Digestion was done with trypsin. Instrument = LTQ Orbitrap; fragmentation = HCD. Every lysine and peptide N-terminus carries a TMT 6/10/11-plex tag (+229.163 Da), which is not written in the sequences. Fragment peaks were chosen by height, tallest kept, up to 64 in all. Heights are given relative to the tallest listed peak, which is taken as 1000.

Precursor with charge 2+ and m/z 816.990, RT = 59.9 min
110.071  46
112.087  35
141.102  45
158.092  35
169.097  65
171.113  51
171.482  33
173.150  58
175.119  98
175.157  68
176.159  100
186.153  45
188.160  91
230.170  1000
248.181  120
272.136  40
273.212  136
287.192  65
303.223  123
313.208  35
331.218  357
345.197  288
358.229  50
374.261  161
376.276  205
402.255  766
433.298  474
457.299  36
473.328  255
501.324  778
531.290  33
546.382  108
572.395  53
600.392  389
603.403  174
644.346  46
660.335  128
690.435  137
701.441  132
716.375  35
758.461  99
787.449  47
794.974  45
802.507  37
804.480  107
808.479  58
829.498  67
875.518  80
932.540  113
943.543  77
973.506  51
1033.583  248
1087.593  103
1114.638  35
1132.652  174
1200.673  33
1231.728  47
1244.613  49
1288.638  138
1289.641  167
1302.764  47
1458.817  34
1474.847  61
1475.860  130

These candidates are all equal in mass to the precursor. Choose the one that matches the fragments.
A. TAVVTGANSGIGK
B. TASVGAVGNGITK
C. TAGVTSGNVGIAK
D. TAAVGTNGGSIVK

Option A. How many b and y ions match? 22 for A, 5 for B, 5 for C and 5 for D.

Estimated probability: 99%
Fragment annotation:
171.113 int AV
230.170 whole tag
303.223 a(1)
331.218 b(1)
374.261 a(2)
376.276 y(1)
402.255 b(2)
433.298 y(2)
473.328 a(3)
501.324 b(3)
546.382 y(3)
572.395 a(4)
600.392 b(4)
603.403 y(4)
690.435 y(5)
701.441 b(5)
758.461 b(6)
787.449 y(6)-NH3
804.480 y(6)
808.479 parent-NH3++
829.498 b(7)
875.518 y(7)
932.540 y(8)
943.543 b(8)
1033.583 y(9)
1087.593 b(10)
1114.638 y(10)-H2O
1132.652 y(10)
1200.673 b(11)
1231.728 y(11)
1302.764 y(12)